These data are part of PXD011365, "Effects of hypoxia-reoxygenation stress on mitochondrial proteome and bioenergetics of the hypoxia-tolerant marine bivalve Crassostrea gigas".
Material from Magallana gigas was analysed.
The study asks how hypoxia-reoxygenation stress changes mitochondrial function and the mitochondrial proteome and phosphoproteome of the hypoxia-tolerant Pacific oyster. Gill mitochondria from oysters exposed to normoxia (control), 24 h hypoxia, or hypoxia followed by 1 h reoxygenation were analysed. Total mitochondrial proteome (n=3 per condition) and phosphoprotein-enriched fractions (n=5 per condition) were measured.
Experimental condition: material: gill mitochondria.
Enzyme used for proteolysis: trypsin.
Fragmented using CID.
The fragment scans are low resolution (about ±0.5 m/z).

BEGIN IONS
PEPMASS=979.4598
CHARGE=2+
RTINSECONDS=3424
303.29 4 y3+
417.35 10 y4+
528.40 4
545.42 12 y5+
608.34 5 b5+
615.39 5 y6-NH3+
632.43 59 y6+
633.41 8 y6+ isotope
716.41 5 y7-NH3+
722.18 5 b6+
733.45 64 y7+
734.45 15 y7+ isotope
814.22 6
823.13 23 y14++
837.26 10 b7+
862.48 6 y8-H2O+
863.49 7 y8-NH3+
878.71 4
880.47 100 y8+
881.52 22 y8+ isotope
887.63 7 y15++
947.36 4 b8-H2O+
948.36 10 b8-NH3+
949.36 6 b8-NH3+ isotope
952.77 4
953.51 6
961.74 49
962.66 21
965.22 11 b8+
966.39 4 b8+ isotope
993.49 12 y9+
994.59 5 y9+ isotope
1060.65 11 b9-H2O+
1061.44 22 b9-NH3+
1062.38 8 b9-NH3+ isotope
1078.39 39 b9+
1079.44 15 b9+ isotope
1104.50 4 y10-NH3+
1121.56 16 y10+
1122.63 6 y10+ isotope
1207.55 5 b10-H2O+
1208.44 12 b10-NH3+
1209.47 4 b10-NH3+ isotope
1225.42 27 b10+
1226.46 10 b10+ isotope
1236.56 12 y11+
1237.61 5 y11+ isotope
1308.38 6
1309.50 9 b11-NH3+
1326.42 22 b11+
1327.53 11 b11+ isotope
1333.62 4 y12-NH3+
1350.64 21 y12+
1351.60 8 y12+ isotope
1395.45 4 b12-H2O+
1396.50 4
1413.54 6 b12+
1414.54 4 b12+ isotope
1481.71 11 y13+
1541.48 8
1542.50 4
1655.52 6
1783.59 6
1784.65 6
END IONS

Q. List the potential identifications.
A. ALEYMNDQIFTSQNGAR (99%)

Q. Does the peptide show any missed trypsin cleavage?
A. It has none.

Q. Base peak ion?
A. m/z 880.47 is identified as y8+, representing the last 8 residues (FTSQNGAR), charge 1+.

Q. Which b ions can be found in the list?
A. b5, b6, b7, b8, b9, b10, b11 and b12.